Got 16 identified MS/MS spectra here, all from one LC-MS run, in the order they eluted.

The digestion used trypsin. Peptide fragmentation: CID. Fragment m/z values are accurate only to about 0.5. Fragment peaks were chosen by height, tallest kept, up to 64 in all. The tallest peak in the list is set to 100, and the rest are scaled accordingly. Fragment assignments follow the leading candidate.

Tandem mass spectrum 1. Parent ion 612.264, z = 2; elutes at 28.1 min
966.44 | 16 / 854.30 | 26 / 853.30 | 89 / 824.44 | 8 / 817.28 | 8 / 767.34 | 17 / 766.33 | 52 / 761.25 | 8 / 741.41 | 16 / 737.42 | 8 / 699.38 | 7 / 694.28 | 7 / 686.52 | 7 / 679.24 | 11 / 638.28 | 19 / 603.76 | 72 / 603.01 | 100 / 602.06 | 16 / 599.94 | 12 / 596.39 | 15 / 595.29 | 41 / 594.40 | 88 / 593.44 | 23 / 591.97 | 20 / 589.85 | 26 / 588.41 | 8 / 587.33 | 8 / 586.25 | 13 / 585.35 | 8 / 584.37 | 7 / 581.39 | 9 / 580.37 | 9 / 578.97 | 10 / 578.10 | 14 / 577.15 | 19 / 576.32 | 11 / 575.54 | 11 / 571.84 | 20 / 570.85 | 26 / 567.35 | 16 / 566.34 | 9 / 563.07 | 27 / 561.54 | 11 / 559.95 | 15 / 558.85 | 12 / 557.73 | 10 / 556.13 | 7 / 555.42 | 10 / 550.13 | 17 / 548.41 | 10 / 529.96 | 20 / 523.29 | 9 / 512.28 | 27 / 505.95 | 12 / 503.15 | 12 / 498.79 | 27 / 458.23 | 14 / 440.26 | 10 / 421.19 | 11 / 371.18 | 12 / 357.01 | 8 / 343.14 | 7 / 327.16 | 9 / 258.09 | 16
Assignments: b3 (258.09), a4 (343.14), b4 (371.18), y3 (421.19), b5-18 (440.26), b5 (458.23), y9^2 (548.41), y4 (550.13), precursor-18^2 (603.01), y5 (679.24), y6 (766.33), y6 isotope (767.34), y7 (853.30), y7 isotope (854.30), y8 (966.44)
Likeliest peptide: AGELSSEEMDR (very strong)
Neutral mass: 1222.513 Da | Order not fixed by the main ion series: A1-G2, M9-R11

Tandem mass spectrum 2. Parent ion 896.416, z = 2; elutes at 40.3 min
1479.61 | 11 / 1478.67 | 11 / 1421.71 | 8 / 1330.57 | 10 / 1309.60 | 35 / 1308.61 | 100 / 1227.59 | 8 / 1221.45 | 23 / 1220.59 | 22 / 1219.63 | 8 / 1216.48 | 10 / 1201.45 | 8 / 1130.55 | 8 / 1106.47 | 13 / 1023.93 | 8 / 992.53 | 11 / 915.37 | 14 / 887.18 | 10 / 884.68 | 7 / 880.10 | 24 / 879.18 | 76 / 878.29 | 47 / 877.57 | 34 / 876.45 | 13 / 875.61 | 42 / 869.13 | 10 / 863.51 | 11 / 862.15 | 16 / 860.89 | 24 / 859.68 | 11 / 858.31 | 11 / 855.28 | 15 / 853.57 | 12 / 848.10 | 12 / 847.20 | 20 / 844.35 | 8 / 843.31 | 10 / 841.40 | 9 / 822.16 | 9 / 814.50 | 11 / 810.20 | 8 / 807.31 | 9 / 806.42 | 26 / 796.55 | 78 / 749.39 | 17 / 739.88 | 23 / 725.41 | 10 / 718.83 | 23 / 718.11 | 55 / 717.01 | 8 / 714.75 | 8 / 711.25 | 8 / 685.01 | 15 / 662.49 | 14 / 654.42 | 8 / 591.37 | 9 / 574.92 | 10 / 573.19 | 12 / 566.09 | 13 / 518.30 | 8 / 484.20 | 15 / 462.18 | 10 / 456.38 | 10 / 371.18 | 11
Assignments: b4 (371.18), a5 (456.38), y4 (462.18), b5 (484.20), y5 (591.37), y6 (662.49), y14^2 (711.25), y15^2 (739.88), y7 (749.39), y16^2 (796.55), y8 (806.42), y8 isotope (807.31), y17^2 (860.89), y9 (877.57), b9 (915.37), y10 (992.53), y11 (1106.47), b12 (1130.55), b13 (1201.45), y12 (1221.45), y13 (1308.61), y13 isotope (1309.60), b14 (1330.57), y14 (1421.71), y15 (1478.67), y15 isotope (1479.61)
Likeliest peptide: AEIGISDNDAGSAESVEK (very strong)
Neutral mass: 1790.817 Da | Order not fixed by the main ion series: S15-K18

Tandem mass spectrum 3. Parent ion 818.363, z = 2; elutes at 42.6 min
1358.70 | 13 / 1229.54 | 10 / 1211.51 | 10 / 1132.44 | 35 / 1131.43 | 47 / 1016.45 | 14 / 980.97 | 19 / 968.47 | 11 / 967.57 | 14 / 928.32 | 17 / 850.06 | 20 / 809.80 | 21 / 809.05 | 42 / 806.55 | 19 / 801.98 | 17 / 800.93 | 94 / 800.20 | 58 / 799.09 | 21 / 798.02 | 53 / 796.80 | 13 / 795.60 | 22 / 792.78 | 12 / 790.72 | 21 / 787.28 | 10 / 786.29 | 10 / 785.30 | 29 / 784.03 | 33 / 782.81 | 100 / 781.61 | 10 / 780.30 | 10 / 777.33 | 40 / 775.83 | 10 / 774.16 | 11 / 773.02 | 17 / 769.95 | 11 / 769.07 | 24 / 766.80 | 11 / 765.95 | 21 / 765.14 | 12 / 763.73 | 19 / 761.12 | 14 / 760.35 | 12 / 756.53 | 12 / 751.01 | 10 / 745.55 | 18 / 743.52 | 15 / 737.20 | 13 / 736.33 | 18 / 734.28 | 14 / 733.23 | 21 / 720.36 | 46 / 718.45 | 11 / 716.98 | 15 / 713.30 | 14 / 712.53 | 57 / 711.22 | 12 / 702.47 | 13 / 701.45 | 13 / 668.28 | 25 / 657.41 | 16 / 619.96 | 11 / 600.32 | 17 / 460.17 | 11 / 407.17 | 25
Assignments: y3 (407.17), y5 (657.41), precursor-18^2 (809.05), y8 (1016.45), y9 (1131.43), y9 isotope (1132.44), b11-18 (1211.51), b11 (1229.54), y12 (1358.70)
Likeliest peptide: YNGGIDTEESYPYK (strong)
Neutral mass: 1634.711 Da | Order not fixed by the main ion series: Y1-N2, G3-I5, T7-E9, S10-Y11, P12-K14

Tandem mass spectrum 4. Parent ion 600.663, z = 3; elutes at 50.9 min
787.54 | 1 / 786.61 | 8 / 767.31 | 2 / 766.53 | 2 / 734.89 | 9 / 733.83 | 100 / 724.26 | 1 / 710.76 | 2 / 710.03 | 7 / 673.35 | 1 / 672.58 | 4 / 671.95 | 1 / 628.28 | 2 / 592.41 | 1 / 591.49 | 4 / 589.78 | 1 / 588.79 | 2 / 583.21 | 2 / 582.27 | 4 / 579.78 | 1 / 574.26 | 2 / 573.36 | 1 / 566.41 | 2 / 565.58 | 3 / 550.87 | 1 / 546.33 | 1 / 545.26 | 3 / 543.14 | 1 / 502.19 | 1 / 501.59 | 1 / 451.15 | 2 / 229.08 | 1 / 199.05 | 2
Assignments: y5 (545.26), y5 isotope (546.33), b13^2 (733.83)
Likeliest peptide: VEVDKDLQSLQPLSTK (strong)
Neutral mass: 1798.967 Da | Order not fixed by the main ion series: V1-Q11, P12-L13, S14-K16

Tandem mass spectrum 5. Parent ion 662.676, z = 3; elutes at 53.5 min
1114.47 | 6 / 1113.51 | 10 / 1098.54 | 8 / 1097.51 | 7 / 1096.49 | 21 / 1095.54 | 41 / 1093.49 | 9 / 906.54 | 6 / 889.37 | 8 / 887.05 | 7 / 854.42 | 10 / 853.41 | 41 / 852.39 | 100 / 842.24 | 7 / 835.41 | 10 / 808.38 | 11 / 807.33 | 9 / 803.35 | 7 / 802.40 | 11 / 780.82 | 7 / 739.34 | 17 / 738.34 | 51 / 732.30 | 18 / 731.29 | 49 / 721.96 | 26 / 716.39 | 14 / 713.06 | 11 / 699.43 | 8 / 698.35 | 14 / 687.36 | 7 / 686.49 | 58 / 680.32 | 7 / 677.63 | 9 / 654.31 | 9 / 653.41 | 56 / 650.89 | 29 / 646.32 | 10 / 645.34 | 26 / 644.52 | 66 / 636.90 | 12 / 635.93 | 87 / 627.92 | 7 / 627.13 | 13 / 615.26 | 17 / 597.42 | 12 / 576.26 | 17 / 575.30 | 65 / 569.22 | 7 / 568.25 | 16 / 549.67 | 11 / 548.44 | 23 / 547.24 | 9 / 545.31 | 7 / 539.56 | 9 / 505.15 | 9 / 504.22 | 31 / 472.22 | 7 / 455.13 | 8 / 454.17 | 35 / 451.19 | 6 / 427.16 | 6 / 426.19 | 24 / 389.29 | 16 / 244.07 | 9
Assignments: y4 (545.31), b6-18 (597.42), b6 (615.26), y11^2 (635.93), y12^2 (686.49), b7-18 (698.35), b7-18 isotope (699.43), b7 (716.39), b16^2 (842.24), y7 (889.37), b17^2 (906.54), y9-18 (1098.54)
Likeliest peptide: ELTSLATPGQVDQTQLER (strong)
Neutral mass: 1985.006 Da | Order not fixed by the main ion series: E1-A6, P8-V11, D12-T14, Q15-L16

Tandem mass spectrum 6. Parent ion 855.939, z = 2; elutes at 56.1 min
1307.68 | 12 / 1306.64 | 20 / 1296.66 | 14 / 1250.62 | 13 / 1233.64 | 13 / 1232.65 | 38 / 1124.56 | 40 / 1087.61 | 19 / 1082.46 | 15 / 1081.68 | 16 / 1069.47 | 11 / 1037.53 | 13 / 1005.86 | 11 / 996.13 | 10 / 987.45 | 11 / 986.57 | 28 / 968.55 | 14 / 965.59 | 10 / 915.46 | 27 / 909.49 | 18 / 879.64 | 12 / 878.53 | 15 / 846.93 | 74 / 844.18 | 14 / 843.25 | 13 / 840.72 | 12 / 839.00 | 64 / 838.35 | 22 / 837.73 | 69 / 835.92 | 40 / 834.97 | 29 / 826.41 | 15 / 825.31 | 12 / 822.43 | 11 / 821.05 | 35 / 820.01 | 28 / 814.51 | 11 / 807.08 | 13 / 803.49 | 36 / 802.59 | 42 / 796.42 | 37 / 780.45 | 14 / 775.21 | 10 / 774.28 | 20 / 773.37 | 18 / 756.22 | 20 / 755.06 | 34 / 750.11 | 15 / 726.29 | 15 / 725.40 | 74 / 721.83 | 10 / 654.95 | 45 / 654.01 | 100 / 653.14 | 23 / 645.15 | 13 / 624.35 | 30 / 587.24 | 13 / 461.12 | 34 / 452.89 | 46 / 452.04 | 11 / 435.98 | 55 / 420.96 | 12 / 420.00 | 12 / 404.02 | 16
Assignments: y4 (461.12), b6 (587.24), y5 (624.35), y6 (725.40), y6 isotope (726.29), y14^2 (755.06), y7 (796.42), b8 (802.59), precursor-18^2 (846.93), y8 (909.49), b9 (915.46), b10-18 (968.55), b10 (986.57), b10 isotope (987.45), y9 (1037.53), b11 (1087.61), y10 (1124.56), b12-18 (1232.65), b12 (1250.62), y12 (1296.66)
Likeliest peptide: AMIVTASQLATYDQAK (very strong)
Neutral mass: 1709.863 Da | Order not fixed by the main ion series: A1-M2, I3-V4, T5-A6, D13-K16

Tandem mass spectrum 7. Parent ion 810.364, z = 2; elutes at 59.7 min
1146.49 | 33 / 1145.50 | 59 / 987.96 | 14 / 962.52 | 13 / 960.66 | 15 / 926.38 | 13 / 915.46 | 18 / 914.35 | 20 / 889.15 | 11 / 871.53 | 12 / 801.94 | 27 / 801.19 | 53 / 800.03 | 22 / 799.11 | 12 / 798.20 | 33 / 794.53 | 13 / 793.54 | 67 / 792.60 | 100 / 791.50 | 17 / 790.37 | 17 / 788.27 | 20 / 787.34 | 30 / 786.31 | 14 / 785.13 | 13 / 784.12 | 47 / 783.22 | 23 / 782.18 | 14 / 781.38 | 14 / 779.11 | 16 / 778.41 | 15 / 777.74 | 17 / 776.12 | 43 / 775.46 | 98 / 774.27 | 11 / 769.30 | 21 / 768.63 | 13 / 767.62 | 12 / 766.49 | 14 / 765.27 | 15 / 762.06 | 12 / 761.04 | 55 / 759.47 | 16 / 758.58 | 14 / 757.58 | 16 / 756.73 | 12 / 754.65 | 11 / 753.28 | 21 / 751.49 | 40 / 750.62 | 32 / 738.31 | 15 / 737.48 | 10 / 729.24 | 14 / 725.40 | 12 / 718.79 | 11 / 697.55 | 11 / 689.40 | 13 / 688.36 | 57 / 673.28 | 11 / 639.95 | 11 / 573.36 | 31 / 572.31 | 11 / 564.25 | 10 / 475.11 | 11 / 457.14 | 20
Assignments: b4-18 (457.14), b4 (475.11), b5 (572.31), y10^2 (573.36), y6 (688.36), y6 isotope (689.40), y7 (787.34), precursor-18^2 (801.19), b8-18 (914.35), y10 (1145.50), y10 isotope (1146.49)
Likeliest peptide: EEDTPNFVGSFYSK (strong)
Neutral mass: 1618.713 Da | Order not fixed by the main ion series: E1-T4, N6-F7, G9-K14

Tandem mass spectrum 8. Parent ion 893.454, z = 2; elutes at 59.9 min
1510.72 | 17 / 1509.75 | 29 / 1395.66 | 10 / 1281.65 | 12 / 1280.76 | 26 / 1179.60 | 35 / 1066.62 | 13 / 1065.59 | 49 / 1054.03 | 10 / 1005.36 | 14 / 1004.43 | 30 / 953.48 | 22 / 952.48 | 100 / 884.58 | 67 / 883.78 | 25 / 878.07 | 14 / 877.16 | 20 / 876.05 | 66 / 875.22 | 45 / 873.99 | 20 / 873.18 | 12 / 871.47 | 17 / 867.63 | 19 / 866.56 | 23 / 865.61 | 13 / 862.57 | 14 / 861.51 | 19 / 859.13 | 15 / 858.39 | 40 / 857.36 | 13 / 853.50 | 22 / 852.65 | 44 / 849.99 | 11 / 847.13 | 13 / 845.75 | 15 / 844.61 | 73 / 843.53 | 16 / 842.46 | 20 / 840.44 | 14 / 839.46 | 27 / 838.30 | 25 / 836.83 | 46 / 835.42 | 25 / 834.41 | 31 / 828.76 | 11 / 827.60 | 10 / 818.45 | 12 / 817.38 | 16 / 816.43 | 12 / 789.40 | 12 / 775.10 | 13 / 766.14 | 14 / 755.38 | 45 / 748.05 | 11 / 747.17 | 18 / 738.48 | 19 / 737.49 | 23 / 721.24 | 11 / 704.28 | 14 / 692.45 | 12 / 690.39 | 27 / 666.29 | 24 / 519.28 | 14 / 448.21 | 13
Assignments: y4 (448.21), y5 (519.28), y6 (666.29), b7-17 (704.28), b7 (721.24), y7 (737.49), y15^2 (755.38), b8-18 (816.43), b8-17 (817.38), b8 (834.41), y16^2 (836.83), precursor-18^2 (884.58), y9 (952.48), y9 isotope (953.48), y10 (1065.59), y10 isotope (1066.62), y11 (1179.60), y12 (1280.76), y12 isotope (1281.65), y13 (1395.66), y15 (1509.75), y15 isotope (1510.72)
Likeliest peptide: IYGGDTNINTAFATSLK (very strong)
Neutral mass: 1784.893 Da | Order not fixed by the main ion series: N9-T10, T14-K17

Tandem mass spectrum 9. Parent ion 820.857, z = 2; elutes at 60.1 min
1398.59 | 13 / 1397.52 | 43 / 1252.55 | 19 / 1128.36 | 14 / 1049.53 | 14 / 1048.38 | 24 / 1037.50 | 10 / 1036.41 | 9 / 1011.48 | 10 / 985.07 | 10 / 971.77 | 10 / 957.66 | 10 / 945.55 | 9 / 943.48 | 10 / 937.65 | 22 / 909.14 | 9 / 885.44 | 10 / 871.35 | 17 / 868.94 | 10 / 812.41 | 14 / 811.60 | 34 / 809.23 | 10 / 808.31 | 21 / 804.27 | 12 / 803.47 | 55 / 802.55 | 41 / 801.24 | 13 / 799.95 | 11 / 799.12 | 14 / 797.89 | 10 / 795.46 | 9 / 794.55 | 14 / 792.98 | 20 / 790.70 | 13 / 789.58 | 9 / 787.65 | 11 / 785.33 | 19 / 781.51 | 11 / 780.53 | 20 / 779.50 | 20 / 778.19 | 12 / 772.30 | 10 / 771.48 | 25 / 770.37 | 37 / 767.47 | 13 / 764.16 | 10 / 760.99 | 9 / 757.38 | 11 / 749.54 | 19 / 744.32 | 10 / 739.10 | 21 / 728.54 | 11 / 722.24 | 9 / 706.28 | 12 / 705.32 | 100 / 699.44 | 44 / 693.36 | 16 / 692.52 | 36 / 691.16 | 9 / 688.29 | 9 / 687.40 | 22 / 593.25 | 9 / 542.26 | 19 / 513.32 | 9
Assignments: y5 (513.32), b6 (593.25), y12^2 (692.52), y7 (770.37), precursor-18^2 (811.60), b8 (871.35), y8 (885.44), y9 (1048.38), y9 isotope (1049.53), b10 (1128.36), y11 (1252.55), b13 (1397.52), b13 isotope (1398.59)
Likeliest peptide: SGIMGFYDPC[+57.0215]PGDPK (very strong)
Neutral mass: 1639.699 Da | Order not fixed by the main ion series: S1-I3, G5-F6, P9-C10, P11-D13, P14-K15

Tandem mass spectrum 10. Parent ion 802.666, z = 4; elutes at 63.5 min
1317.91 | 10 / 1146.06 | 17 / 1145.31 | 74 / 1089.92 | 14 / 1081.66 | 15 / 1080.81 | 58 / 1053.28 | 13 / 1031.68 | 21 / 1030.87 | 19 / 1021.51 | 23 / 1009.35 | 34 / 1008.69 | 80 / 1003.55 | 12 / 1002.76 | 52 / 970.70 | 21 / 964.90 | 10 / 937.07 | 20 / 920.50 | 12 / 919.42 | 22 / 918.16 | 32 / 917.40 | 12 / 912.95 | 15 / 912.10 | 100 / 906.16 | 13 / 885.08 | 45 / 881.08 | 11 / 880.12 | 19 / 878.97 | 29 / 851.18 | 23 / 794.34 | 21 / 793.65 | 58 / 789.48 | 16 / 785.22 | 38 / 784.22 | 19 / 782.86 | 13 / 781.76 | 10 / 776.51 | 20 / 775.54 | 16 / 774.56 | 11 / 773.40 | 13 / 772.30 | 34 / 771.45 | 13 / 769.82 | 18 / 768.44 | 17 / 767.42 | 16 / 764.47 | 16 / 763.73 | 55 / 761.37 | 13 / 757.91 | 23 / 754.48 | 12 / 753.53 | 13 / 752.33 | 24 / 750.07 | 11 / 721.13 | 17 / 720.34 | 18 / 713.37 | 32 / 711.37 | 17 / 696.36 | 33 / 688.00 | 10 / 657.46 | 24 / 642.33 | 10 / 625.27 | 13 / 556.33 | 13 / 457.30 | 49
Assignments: y4 or b5 (457.30), y5 (556.33), y6 (657.46), y7 (772.30), y7 isotope (773.40), b8-17 (789.48), b24^3 (885.08), y24^3 or b25^3 (918.16), y8 (919.42), y8 isotope (920.50), y27^3 (1008.69), y18^2 (1053.28), b20^2 (1080.81), b21^2 (1145.31)
Likeliest peptide: AINTGLVHPSINQFDREPAVEFDTVPNVK (very strong)
Neutral mass: 3206.635 Da | Order not fixed by the main ion series: A1-I2, N3-I11, N12-V20, V25-K29

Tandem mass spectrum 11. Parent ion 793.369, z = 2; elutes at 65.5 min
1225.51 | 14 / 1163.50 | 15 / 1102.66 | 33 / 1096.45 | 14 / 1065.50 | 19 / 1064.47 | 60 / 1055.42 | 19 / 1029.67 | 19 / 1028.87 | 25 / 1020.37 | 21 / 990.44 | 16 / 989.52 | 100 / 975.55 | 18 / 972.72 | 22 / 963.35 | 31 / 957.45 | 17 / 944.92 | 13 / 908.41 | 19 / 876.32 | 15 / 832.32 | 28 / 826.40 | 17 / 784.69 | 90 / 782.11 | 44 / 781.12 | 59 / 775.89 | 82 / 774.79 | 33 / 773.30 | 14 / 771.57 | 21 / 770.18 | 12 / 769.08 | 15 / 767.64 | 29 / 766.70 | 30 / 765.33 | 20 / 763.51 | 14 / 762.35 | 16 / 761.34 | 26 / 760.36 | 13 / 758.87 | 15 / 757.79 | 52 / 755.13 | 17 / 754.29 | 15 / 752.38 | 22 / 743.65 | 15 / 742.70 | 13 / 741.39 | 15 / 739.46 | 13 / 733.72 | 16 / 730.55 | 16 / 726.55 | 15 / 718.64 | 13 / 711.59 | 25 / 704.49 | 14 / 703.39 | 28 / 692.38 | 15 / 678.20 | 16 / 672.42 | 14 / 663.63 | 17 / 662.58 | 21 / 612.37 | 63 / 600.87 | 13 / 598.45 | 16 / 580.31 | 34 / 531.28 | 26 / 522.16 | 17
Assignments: b5 (522.16), y6 (703.39), y6 isotope (704.49), b7 (754.29), precursor-18^2 (784.69), y7 (832.32), y8 (963.35), y9 (1064.47), y9 isotope (1065.50), b10 (1096.45), y10 (1163.50), b11 (1225.51)
Likeliest peptide: GFAFVTMENVEDAR (very strong)
Neutral mass: 1584.723 Da | Order not fixed by the main ion series: G1-F4, N9-V10, D12-R14

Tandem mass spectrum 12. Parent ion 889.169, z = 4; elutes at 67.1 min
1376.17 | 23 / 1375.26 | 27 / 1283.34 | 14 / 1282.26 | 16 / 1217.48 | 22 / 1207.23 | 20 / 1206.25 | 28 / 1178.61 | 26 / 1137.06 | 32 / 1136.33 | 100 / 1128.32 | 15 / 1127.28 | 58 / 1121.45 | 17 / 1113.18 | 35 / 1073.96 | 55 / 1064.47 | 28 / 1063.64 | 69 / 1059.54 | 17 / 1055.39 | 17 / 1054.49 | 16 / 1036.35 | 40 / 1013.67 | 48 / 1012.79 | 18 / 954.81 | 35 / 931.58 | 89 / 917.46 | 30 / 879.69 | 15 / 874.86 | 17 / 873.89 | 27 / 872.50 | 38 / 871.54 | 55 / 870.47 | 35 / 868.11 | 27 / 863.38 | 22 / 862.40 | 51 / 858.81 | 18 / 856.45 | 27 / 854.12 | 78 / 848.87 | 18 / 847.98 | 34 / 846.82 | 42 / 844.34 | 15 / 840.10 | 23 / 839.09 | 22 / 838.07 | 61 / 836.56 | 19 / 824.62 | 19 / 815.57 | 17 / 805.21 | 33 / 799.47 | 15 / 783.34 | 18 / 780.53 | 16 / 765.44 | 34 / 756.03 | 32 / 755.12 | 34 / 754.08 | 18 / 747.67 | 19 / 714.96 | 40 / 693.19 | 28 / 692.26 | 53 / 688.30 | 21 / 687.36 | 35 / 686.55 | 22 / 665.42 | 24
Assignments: b13^2 (665.42), y5 (692.26), y5 isotope (693.19), b14^2 (714.96), b15^2 (765.44), y6 (805.21), y7-18 (844.34), b16^2 (846.82), y7 (862.40), y7 isotope (863.38), y16^2 (931.58), y17^2 (1012.79), b29^3 (1036.35), y18^2 (1063.64), b30^3 (1073.96), y19^2 (1113.18), b31^3 or b22-18^2 (1127.28), b22^2 (1136.33), y20^2 (1178.61), b23^2 (1217.48), b24^2 (1282.26), b26^2 (1375.26)
Likeliest peptide: AAEANKDNLSALMVTYPSTHGVYEEGIDEIC[+57.0215]R (strong)
Neutral mass: 3552.647 Da | Order not fixed by the main ion series: A1-L12, P17-V22, D28-E29, C31-R32

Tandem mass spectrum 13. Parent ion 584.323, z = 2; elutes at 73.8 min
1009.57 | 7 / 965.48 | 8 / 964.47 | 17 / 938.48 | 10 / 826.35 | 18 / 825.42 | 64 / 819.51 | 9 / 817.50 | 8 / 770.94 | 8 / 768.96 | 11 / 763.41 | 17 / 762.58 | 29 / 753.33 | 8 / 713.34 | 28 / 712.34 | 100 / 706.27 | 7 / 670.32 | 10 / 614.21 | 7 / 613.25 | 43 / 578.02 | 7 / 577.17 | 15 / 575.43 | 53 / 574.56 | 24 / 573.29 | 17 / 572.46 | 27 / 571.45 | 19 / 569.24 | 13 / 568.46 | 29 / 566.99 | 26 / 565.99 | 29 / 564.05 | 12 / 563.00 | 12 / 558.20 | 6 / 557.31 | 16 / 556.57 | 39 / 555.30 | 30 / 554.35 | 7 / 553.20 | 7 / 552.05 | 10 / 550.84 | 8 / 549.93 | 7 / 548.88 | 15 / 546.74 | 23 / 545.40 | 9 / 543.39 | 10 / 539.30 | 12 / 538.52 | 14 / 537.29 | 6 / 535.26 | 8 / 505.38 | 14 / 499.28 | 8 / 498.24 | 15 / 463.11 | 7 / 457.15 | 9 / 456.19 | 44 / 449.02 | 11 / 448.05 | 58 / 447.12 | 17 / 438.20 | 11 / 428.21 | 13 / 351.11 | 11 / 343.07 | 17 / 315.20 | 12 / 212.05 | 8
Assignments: b3-18 (212.05), a4 (315.20), b4 (343.07), y3 (351.11), a5 (428.21), b5-18 (438.20), b5 (456.19), b5 isotope (457.15), y4 (498.24), y9^2 (505.38), b6-18 (537.29), y10^2 (548.88), b6 (555.30), precursor-18^2 (575.43), y5 (613.25), y5 isotope (614.21), b7 (670.32), y6 (712.34), y6 isotope (713.34), b8 (817.50), y7 (825.42), y7 isotope (826.35), y8 (938.48), b9 (964.47), b9 isotope (965.48), y9 (1009.57)
Likeliest peptide: ASALLVDFFGK (very strong)
Neutral mass: 1166.631 Da | Order not fixed by the main ion series: G10-K11

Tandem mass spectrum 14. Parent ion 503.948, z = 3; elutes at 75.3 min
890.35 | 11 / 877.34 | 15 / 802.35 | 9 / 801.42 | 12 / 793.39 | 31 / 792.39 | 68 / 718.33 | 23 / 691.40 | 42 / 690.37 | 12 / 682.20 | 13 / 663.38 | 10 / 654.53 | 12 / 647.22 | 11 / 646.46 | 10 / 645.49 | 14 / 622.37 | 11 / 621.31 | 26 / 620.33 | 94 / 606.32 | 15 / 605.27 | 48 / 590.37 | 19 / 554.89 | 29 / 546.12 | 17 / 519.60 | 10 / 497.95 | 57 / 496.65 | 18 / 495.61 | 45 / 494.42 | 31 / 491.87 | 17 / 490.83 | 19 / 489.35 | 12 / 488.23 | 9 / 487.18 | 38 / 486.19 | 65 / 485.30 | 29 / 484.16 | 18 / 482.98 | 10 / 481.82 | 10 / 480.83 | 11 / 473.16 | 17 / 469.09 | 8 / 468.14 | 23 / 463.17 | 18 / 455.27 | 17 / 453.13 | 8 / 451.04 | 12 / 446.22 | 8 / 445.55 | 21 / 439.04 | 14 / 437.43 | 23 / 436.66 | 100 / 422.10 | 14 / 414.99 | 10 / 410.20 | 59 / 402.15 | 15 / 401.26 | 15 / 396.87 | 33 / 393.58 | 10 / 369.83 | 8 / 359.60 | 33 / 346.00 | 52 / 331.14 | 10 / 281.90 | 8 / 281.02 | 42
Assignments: y3 (331.14), y7^2 (346.00), y8^2 (396.87), b7^2 (410.20), b8-18^2 (436.66), y5-18 (455.27), y5 (473.16), precursor-18^3 (497.95), b10^2 (554.89), b5 (605.27), b5 isotope (606.32), y6 (620.33), y6 isotope (621.31), y12^2 (663.38), y7 (691.40), b6 (718.33), y8 (792.39), y8 isotope (793.39), b7-18 (801.42), b8 (890.35)
Likeliest peptide: IAEQYITAFAALAK (very strong)
Neutral mass: 1508.822 Da | Order not fixed by the main ion series: I1-A2, E3-Y5, L12-K14

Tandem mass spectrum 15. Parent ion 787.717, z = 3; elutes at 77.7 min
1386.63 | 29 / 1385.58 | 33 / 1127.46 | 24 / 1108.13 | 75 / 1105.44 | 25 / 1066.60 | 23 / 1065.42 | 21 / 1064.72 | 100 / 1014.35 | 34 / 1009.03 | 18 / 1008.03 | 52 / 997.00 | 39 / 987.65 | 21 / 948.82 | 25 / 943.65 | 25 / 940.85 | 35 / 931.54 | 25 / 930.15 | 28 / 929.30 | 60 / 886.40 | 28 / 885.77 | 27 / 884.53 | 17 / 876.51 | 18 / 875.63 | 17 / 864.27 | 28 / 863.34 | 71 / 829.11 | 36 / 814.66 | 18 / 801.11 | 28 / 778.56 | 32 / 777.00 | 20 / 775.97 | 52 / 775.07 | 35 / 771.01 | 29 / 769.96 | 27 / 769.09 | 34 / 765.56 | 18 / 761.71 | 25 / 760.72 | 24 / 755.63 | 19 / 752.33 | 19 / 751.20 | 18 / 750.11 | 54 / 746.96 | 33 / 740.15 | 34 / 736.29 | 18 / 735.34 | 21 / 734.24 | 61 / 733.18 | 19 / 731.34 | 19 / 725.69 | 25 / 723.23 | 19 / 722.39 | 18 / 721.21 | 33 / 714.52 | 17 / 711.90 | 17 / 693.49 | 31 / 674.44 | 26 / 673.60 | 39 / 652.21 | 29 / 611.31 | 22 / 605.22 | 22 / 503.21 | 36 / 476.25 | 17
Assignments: y4 (476.25), y5 (605.22), b6 (611.31), b12^2 (693.49), y12^2 (731.34), y6 (734.24), y6 isotope (735.34), b13^2 (750.11), y7 (863.34), y7 isotope (864.27), y15^2 (940.85), b16^2 (943.65), y16^2 (997.00), b17^2 (1008.03), b9 (1014.35), b18^2 (1064.72), y9 (1105.44), b19^2 (1108.13), b10 (1127.46), b12 (1385.58), b12 isotope (1386.63)
Likeliest peptide: GVIVLEEC[+57.0215]NLEEIEEEELSK (very strong)
Neutral mass: 2360.129 Da | Order not fixed by the main ion series: G1-V4, E7-C8

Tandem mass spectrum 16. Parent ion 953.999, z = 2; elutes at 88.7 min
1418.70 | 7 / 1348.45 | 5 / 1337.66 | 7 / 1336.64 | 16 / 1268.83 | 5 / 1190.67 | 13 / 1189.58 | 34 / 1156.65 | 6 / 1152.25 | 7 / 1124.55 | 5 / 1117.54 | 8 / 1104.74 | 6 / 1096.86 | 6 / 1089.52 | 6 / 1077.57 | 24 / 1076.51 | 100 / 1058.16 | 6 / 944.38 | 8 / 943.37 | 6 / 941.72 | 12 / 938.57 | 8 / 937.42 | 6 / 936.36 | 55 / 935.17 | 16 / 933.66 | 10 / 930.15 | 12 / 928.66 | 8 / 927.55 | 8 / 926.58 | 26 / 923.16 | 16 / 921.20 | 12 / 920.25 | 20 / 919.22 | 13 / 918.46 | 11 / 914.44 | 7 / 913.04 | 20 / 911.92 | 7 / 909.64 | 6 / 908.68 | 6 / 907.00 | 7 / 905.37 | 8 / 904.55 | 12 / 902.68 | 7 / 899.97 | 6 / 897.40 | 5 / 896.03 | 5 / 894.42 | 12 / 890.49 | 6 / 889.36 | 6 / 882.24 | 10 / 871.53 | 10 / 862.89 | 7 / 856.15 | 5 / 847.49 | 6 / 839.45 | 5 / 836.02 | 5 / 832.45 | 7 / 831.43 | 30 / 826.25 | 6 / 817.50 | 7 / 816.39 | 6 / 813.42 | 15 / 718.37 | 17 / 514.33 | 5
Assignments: b7 (718.37), b8-18 (813.42), y7 (816.39), b8 (831.43), b8 isotope (832.45), y16^2 (918.46), y9 (1076.51), y9 isotope (1077.57), y10 (1189.58), y10 isotope (1190.67), y11 (1336.64), y11 isotope (1337.66), b13 (1418.70)
Likeliest peptide: ALADSLFLPYDLVQDAR (very strong)
Neutral mass: 1905.983 Da | Order not fixed by the main ion series: L2-L6, P9-Y10, D11-V13, Q14-R17